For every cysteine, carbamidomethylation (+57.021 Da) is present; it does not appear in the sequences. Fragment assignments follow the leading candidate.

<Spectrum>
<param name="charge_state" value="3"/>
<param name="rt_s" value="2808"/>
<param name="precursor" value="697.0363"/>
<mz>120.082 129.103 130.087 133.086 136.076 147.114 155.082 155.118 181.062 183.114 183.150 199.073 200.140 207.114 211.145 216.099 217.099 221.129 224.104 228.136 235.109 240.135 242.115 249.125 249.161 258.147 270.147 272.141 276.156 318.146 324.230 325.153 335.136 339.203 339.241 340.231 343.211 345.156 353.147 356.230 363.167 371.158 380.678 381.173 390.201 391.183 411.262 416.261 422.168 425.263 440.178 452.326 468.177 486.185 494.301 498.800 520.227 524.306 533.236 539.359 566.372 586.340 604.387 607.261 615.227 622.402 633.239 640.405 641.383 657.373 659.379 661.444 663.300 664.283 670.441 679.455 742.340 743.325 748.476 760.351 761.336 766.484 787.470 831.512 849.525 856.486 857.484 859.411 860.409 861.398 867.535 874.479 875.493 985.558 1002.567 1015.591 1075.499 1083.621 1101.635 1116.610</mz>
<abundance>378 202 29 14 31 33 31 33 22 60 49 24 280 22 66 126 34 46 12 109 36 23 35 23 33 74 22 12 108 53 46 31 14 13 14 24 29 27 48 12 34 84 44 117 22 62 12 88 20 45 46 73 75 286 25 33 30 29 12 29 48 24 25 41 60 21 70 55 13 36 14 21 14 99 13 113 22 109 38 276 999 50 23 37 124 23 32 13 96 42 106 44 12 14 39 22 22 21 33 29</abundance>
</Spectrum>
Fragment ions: 120.082 (imm F) | 129.103 (y1-H2O) | 130.087 (y1-NH3) | 147.114 (y1) | 155.082 (internal PG) | 183.150 (internal PL-CO) | 200.140 (a2) | 207.114 (internal FS-CO) | 211.145 (internal PL) | 216.099 (internal SQ) | 217.099 (internal FS-H2O) | 221.129 (internal TF-CO) | 224.104 (internal PGS-H2O) | 228.136 (b2) | 235.109 (internal FS) | 242.115 (internal PGS) | 249.125 (internal TF) | 258.147 (y2-H2O) | 276.156 (y2) | 324.230 (internal PLL) | 339.203 (b3-NH3) | 339.241 (internal IKP) | 340.231 (b6++) | 345.156 (internal FSQ-H2O) | 356.230 (b3) | 363.167 (internal FSQ) | 371.158 (internal PGSE) | 381.173 (y7++) | 391.183 (y3) | 411.262 (internal PLLS) | 425.263 (b8-H2O++) | 452.326 (internal IKPL) | 486.185 (internal PGSEN[+0.9840]) | 498.800 (b9-H2O++) | 520.227 (y4) | 566.372 (b5) | 607.261 (y5) | 615.227 (internal PGSEN[+0.9840]E) | 659.379 (internal PLLSTF) | 661.444 (b6-H2O) | 664.283 (y6) | 679.455 (b6) | 743.325 (y7-H2O) | 748.476 (b7-H2O) | 761.336 (y7) | 766.484 (b7) | 849.525 (b8-H2O) | 860.409 (y8) | 867.535 (b8) | 1075.499 (y10) | 1083.621 (b10-H2O) | 1101.635 (b10)
Leading candidate: NIKPLLSTFSQVPGSEN[+0.9840]EK (prob. 99%)
Mods: deamidation on N17
Elemental formula: C92H149N23O32
Theoretical neutral mass: 2088.0739 Da
Error: +6.3 ppm
Intensity explained: 73%
Source protein: THO complex subunit 1 (THOC1, Q96FV9)
Residues: 29-47
Residues whose order the peaks leave open: N1-I2, P4-L5

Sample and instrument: Sampled organism(s): Homo sapiens. Proteins were subjected to digestion with trypsin. Fragmentation was done with HCD.